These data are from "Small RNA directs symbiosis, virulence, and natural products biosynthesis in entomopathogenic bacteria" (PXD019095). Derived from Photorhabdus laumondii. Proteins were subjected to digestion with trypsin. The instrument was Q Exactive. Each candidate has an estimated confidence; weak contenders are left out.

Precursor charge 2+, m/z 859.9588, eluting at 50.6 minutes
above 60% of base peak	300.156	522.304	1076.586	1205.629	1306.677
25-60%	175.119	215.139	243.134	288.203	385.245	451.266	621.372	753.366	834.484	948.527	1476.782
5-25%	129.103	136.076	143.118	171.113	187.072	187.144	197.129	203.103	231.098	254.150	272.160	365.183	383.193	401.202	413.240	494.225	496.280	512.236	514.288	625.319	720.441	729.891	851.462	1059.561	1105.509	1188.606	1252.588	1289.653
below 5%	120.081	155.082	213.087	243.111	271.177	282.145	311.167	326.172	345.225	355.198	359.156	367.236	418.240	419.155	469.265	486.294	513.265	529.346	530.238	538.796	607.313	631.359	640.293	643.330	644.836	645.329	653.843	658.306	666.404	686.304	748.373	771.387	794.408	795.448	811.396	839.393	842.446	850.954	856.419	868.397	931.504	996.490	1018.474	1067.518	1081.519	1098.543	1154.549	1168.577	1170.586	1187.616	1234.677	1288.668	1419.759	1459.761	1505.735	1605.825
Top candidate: IEGLTEQNNVVAYLR, very strong
PTMs: none; Explained intensity: 82%; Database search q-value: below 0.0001; Protein: Ribonuclease (GPY51_21825, A0A6L9JT46); Taxon: Photorhabdus laumondii; Precursor neutral mass: 1717.903 Da; Stretches of unproven order: none
Fragment ions: 175.119 -> y1+; 288.203 -> y2+; 451.266 -> y3+; 522.304 -> y4+; 621.372 -> y5+; 720.441 -> y6+; 834.484 -> y7+; 948.527 -> y8+; 1076.586 -> y9+; 538.796 -> y9++; 1205.629 -> y10+; 1306.677 -> y11+; 653.843 -> y11++; 1419.759 -> y12+; 1476.782 -> y13+; 1605.825 -> y14+; 243.134 -> b2+; 300.156 -> b3+; 413.240 -> b4+; 514.288 -> b5+; 643.330 -> b6+; 771.387 -> b7+; 1098.543 -> b10+; 271.177 -> y2-NH3+; 931.504 -> y8-NH3+; 1059.561 -> y9-NH3+; 1187.616 -> y10-H2O+; 1188.606 -> y10-NH3+; 1288.668 -> y11-H2O+; 1289.653 -> y11-NH3+; 644.836 -> y11-H2O++; 645.329 -> y11-NH3++; 1459.761 -> y13-NH3+; 729.891 -> y13-H2O++; 794.408 -> y14-H2O++; 282.145 -> b3-H2O+; 496.280 -> b5-H2O+; 625.319 -> b6-H2O+; 868.397 -> b8-NH3+; 1081.519 -> b10-NH3+; 215.139 -> a2+; 272.160 -> a3+; 385.245 -> a4+; 486.294 -> a5+; 850.954 -> parent-H2O++; 143.118 -> int. GL-CO; 171.113 -> int. GL; 187.072 -> int. EG; 203.103 -> int. TE-CO; 213.087 -> int. TE-H2O; 231.098 -> int. TE; 243.111 -> int. QN; 359.156 -> int. TEQ; 401.202 -> int. EGLT; 136.076 -> Imm-Y; 851.462 -> parent-H2O++ iso1